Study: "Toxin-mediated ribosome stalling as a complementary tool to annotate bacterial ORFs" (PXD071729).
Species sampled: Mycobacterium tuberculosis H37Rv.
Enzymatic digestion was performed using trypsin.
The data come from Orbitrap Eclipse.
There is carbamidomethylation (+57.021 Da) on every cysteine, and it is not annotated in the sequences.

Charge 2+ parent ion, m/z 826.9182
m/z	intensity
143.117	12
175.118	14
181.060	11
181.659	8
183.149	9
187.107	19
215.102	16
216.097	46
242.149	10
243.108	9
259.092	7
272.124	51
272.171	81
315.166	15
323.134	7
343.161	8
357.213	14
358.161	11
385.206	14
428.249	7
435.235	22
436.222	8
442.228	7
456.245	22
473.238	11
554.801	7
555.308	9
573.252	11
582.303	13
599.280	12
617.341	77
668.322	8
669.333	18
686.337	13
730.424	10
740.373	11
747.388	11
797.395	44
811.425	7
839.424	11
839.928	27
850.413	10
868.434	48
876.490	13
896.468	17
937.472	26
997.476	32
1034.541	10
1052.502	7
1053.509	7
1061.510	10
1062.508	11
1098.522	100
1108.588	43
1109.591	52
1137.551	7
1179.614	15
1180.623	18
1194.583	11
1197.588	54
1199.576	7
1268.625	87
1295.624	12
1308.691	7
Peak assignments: 175.12 y1; 435.24 y3; 582.30 y4; 669.33 y5; 740.37 y6; 797.40 y7; 868.43 y8; 997.48 y9; 1098.52 y10; 1197.59 y11; 1268.63 y12; 215.10 b2; 272.12 b3; 385.21 b4; 456.25 b5; 555.31 b6; 850.41 y8-H2O; 1053.51 b12-H2O; 187.11 a2; 357.21 a4; 428.25 a5; 242.15 int GIA
Candidate: DVGIAVTEAGASFPYR, confident, 99%
Modifications: none
Monoisotopic mass: 1651.8206 Da
Error: +0.8 ppm
Share of listed intensity explained: 47%
Backbone bonds with an ion: 13 of 15
Protein match: Aspartate aminotransferase (Rv3722c, O69689)
Residues: 368-383
Species: Mycobacterium tuberculosis
Stretches of unproven order: D1-V2, P14-Y15
Apparently also in the isolation window: SQVEEIIGQGQQAPSGHIPFTPR, charge 3, m/z 826.09; its peaks: 216.10 b2; 272.17 y2; 315.17 b3; 573.25 b5; 617.34 y5; 686.34 b6; 730.42 y6; 1108.59 y10